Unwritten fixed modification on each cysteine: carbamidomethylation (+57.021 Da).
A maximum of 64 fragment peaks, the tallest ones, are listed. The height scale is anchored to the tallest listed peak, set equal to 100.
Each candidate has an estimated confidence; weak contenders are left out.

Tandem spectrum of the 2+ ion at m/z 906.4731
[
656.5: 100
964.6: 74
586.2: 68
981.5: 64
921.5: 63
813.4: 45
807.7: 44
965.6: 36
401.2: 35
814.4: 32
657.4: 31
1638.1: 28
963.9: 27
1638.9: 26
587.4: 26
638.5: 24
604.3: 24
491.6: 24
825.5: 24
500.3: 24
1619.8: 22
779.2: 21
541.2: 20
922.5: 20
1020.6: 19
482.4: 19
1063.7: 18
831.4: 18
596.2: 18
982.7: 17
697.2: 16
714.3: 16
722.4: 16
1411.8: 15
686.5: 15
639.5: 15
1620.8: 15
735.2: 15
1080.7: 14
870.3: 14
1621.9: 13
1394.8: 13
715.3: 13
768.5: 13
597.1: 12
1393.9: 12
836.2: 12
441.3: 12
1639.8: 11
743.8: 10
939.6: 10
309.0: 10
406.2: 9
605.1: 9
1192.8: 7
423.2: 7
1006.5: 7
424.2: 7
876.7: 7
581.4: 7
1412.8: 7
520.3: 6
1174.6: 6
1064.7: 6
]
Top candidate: [Acetyl]-VGGANYQVPVEVRPER
Assignment confidence: leaning
Observed mass: 1810.932 Da
Identified fragments:
[
656.5: 100 [y5]
964.6: 74 [?]
586.2: 68 [b6-H2O]
981.5: 64 [y8]
921.5: 63 [?]
813.4: 45 [b8-H2O]
807.7: 44 [y14++]
965.6: 36 [?]
401.2: 35 [y3]
814.4: 32 [?]
657.4: 31 [y5 iso1]
1638.1: 28 [?]
963.9: 27 [?]
1638.9: 26 [?]
587.4: 26 [b6-H2O iso1]
638.5: 24 [?]
604.3: 24 [b6]
491.6: 24 [y8++]
825.5: 24 [?]
500.3: 24 [?]
1619.8: 22 [b15-H2O]
779.2: 21 [y13++]
541.2: 20 [?]
922.5: 20 [?]
1020.6: 19 [?]
482.4: 19 [y8-H2O++]
1063.7: 18 [?]
831.4: 18 [b8]
596.2: 18 [?]
982.7: 17 [y8 iso1]
697.2: 16 [?]
714.3: 16 [b7-H2O]
722.4: 16 [?]
1411.8: 15 [b13]
686.5: 15 [y11++]
639.5: 15 [?]
1620.8: 15 [b15-H2O iso1]
735.2: 15 [?]
1080.7: 14 [y9]
870.3: 14 [?]
1621.9: 13 [?]
1394.8: 13 [b13-NH3]
715.3: 13 [?]
768.5: 13 [y6-NH3]
597.1: 12 [?]
1393.9: 12 [?]
836.2: 12 [y15++]
441.3: 12 [b5]
1639.8: 11 [?]
743.8: 10 [?]
939.6: 10 [?]
309.0: 10 [?]
406.2: 9 [?]
605.1: 9 [?]
1192.8: 7 [?]
423.2: 7 [b5-H2O]
1006.5: 7 [?]
424.2: 7 [?]
876.7: 7 [?]
581.4: 7 [?]
1412.8: 7 [b13 iso1]
520.3: 6 [?]
1174.6: 6 [?]
1064.7: 6 [?]
]

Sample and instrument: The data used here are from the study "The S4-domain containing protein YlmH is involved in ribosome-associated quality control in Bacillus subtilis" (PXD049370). Sample organism: Bacillus subtilis subsp. subtilis str. 168. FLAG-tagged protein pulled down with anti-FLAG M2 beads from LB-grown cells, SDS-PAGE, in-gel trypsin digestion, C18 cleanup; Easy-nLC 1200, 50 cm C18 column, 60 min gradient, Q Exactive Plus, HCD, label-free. The sample: strain: 168; material: cells; medium: LB; extract: anti-FLAG affinity pull-down, in-gel tryptic digest. The sample was digested using trypsin. Data were collected on Q Exactive Plus. Fragments were measured at unit resolution, so match them within 0.5 m/z.